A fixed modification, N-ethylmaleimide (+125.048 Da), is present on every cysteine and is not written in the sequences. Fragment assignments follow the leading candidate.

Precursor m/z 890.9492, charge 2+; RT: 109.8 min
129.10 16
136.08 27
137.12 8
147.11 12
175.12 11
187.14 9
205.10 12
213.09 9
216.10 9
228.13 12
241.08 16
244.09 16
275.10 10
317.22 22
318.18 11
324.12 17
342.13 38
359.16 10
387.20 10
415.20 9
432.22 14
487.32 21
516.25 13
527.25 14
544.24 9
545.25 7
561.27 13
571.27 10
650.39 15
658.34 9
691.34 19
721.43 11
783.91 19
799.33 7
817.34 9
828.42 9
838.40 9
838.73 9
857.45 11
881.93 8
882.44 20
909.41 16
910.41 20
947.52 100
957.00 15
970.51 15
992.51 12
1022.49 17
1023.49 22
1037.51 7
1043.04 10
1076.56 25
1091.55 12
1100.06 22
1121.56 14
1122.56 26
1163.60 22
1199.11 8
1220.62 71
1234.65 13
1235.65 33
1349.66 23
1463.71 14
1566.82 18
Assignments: 147.11 is y1, 317.22 is y3, 487.32 is y5, 650.39 is y6, 721.43 is y7, 947.52 is y9, 1076.56 is y10, 1163.60 is y11, 1220.62 is y12, 1349.66 is y13, 1463.71 is y14, 205.10 is b2, 318.18 is b3, 432.22 is b4, 561.27 is b5, 129.10 is y1-H2O, 415.20 is b4-NH3, 544.24 is b5-NH3, 817.34 is b8-NH3, 881.93 is precursor-H2O 2+, 216.10 is int. NE-CO, 228.13 is int. LN, 244.09 is int. NE, 136.08 is imm(Y)
Candidates, best first:
  FGLNEGSEPQ(+0.98)AYGIGLK: fairly high
Elemental formula: C80H121N19O27
Bond coverage: 12 of 16
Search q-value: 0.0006
Protein: Electron transfer flavoprotein-ubiquinone oxidoreductase (Etf-QO, Q7JWF1)
Residues: 249-265
Organism: Drosophila melanogaster
Order not fixed by the main ion series: F1-G2, P9-Q10, G13-I14, G15-L16

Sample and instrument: The sample derives from Drosophila melanogaster. Sample conditions: strain: S2R+; material: cells; silac mix: Hakai knockdown (heavy) vs lacZ control knockdown (light), forward. Protein cleavage by trypsin. Run on Q Exactive Plus, fragmented with HCD.